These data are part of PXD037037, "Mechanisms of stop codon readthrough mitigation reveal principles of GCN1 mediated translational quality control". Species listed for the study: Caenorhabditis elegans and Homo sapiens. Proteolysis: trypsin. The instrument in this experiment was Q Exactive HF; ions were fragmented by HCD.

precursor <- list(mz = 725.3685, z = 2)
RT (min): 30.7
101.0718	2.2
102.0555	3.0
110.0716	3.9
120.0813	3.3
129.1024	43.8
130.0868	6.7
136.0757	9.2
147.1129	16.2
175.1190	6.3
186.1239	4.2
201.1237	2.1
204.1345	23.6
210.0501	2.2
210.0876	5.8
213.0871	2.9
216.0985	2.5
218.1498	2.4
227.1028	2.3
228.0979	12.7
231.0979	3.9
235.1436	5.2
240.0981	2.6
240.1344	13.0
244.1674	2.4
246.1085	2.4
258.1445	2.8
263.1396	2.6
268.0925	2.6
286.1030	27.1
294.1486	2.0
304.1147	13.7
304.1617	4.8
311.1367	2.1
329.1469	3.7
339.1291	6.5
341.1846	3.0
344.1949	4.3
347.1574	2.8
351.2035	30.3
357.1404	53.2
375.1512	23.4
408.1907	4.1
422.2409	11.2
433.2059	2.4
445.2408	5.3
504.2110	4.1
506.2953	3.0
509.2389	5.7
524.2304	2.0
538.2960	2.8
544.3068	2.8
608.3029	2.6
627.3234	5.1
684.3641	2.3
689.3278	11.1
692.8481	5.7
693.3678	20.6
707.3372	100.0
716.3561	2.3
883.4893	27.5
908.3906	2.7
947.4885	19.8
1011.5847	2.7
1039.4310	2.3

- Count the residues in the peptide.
  Length: 14 residues.

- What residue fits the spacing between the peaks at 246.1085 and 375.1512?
  The separation is 129.0427, consistent with glutamate (E) at residue mass 129.0426.

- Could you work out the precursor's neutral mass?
  The expression (m/z − 1.00728) × 2 evaluates to 1448.722 Da.

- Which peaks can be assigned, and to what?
  102.0555 [imm. E], 129.1024 [y1-18], 130.0868 [y1-17], 147.1129 [y1], 216.0985 [int. TGG], 228.0979 [b3-18], 240.1344 [int. VTG-18], 246.1085 [b3], 258.1445 [int. VTG], 294.1486 [y2], 344.1949 [y4-64], 347.1574 [a4], 357.1404 [b4-18], 375.1512 [b4], 408.1907 [y4], 445.2408 [y5-64], 506.2953 [y10-64^2], 509.2389 [y5], 538.2960 [y10^2], 544.3068 [y6-64], 608.3029 [y6], 693.3678 [parent-64^2], 716.3561 [parent-18^2], 883.4893 [y9-64], 947.4885 [y9], 1011.5847 [y10-64]

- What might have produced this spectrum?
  {"GSTEKPEIVTGGM[Oxidation]K": 0.99}

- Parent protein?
  WD repeat-containing protein 74 (CELE_T06E6.1, O45757, Caenorhabditis elegans), residues 126 to 139.

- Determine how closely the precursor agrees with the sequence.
  The calculated m/z equals 725.3663; accordingly, the error equals +3.0 ppm.

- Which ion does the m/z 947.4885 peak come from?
  Identity of m/z 947.4885: y9 - the last 9 residues (PEIVTGGMK), charge 1+.

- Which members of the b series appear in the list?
  b3 and b4.